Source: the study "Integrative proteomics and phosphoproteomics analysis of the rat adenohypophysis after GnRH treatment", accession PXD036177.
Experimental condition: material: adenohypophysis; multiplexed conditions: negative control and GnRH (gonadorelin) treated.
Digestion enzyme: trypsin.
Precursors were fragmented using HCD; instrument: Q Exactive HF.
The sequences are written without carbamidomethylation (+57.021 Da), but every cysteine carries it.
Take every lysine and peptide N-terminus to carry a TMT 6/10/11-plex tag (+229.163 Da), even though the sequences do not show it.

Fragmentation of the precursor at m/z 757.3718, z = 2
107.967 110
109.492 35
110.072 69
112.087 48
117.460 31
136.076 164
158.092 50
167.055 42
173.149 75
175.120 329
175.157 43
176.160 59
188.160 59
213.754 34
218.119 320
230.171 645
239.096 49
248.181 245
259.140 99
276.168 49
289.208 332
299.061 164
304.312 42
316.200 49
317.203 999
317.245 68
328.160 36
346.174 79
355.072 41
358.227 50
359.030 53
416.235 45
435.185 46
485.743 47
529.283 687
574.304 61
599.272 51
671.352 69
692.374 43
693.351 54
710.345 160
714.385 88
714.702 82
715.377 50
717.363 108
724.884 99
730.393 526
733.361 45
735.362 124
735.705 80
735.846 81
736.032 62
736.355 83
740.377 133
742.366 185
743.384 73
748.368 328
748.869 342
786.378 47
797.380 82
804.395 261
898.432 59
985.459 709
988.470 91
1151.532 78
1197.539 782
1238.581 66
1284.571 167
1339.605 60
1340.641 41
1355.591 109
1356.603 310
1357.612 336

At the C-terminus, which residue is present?
Arginine, i.e. R.

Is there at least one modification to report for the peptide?
No, nothing to report.

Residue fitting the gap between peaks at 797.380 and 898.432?
With a residue mass of 101.048, threonine (T) matches the gap of 101.052.

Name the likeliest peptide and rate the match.
SPDSTSPSYSTR - 0.99

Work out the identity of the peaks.
imm R-NH3 = 112.087, imm Y = 136.076, y1-NH3 = 158.092, y1 = 175.120, cleaved tag = 230.171, y2-NH3 = 259.140, y2 = 276.168, a1 = 289.208, b1 = 317.203, y3-NH3 = 346.174, int(SPSY) = 435.185, b3 = 529.283, y11++ = 599.272, y6 = 710.345, b5 = 717.363, precursor-H2O++ = 748.368, precursor-NH3++ = 748.869, b6-H2O = 786.378, y7 = 797.380, b6 = 804.395, y8 = 898.432, y9 = 985.459, b8 = 988.470, b9 = 1151.532, y11 = 1197.539, b10 = 1238.581, b11 = 1339.605

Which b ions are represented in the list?
b1, b3, b5, b6, b8, b9, b10 and b11.